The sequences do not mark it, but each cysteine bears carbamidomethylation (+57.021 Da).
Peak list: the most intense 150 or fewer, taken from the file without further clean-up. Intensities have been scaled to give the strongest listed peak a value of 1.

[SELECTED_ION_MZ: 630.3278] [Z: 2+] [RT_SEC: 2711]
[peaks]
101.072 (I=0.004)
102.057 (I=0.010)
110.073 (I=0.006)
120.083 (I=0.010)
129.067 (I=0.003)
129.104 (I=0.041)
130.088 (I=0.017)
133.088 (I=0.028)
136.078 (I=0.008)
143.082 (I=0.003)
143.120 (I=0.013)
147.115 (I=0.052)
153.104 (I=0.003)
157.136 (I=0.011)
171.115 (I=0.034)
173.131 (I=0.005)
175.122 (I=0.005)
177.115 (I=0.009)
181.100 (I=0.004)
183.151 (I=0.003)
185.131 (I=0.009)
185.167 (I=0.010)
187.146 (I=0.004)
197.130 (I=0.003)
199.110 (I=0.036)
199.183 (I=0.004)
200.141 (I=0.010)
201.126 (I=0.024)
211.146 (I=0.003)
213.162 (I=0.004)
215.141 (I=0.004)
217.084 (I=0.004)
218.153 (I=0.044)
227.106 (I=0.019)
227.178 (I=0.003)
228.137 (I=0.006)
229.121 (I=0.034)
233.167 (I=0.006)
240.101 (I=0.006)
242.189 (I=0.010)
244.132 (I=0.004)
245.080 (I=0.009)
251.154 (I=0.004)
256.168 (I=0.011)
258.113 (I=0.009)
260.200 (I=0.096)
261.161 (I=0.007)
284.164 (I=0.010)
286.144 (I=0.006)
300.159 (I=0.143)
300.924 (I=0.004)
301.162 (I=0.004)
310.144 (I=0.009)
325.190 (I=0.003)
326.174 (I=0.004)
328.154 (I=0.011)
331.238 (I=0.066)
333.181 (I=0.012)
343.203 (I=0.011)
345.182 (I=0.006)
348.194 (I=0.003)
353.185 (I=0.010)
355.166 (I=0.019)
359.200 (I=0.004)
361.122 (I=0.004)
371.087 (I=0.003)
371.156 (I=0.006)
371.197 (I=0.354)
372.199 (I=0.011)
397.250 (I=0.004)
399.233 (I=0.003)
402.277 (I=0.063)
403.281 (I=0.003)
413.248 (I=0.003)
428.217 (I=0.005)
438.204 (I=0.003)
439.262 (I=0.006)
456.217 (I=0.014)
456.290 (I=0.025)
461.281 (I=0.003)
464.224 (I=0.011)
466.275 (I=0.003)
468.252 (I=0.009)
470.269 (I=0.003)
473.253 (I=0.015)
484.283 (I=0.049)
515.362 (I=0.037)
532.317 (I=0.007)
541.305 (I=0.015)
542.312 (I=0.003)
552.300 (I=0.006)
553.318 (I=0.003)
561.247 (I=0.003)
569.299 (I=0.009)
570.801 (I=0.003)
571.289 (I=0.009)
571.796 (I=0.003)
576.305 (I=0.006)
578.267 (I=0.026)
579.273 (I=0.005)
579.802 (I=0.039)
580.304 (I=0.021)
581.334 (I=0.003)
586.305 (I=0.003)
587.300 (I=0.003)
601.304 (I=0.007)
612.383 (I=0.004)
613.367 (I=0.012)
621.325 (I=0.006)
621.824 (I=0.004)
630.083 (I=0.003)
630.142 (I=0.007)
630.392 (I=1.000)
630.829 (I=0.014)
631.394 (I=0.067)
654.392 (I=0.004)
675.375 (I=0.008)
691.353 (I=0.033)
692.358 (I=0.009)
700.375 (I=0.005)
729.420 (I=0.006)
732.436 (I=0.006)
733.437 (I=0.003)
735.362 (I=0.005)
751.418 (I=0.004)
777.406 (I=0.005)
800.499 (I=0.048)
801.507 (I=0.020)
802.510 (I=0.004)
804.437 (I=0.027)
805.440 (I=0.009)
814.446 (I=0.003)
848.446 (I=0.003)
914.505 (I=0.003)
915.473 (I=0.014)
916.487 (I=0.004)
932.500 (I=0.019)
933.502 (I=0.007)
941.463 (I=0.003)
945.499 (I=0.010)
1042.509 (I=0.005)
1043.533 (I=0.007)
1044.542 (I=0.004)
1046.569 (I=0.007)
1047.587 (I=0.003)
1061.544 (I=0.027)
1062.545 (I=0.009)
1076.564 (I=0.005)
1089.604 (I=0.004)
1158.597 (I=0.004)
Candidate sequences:
1. TPEQLLNMDAK (99%)
Formula: C53H90N14O19S
Theoretical neutral mass: 1258.6227 Da
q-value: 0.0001
Measured neutral mass: 1258.641 Da
Fragment ions: 101.072 is immonium Q, 102.057 is immonium E, 129.104 is y1-H2O, 130.088 is y1-NH3, 147.115 is y1, 171.115 is a2, 181.100 is b2-H2O, 199.110 is b2, 200.141 is y2-H2O, 201.126 is y2-NH3, 218.153 is y2, 300.159 is a3, 301.162 is a3 isotope, 310.144 is b3-H2O, 328.154 is b3, 333.181 is y3, 353.185 is int. EQL-H2O, 355.166 is int. PEQ, 361.122 is int. NMD, 371.197 is int. EQL, 372.199 is int. EQL isotope, 428.217 is a4, 438.204 is b4-H2O, 456.217 is b4, 464.224 is y4, 468.252 is int. PEQL, 484.283 is int. EQLL, 541.305 is a5, 542.312 is a5 isotope, 561.247 is y5-NH3, 569.299 is b5, 570.801 is y10-H2O++, 571.289 is y10-NH3++, 571.796 is y10-NH3++ isotope, 578.267 is y5, 579.273 is y5 isotope, 579.802 is y10++, 580.304 is y10++ isotope, 581.334 is int. PEQLL, 621.325 is p-H2O++, 621.824 is p-H2O++ isotope, 691.353 is y6, 692.358 is y6 isotope, 804.437 is y7, 805.440 is y7 isotope, 915.473 is y8-NH3, 932.500 is y8, 933.502 is y8 isotope, 1042.509 is b9, 1043.533 is y9-H2O, 1044.542 is y9-H2O isotope, 1061.544 is y9, 1062.545 is y9 isotope, 1158.597 is y10
Probable second peptide in the scan: TRDIDVTTSNLVDISNK, charge 3, m/z 631.01; its peaks: 261.161 is y2, 348.194 is y3, 461.281 is y4, 576.305 is y5, 601.304 is b5, 675.375 is y6, 700.375 is b6

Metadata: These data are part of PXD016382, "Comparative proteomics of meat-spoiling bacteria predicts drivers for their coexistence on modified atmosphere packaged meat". Experimental condition: material: bacterial cells; medium: meat simulation medium; time: exponential growth phase. Digestion: trypsin. Acquired on Q Exactive HF-X with HCD.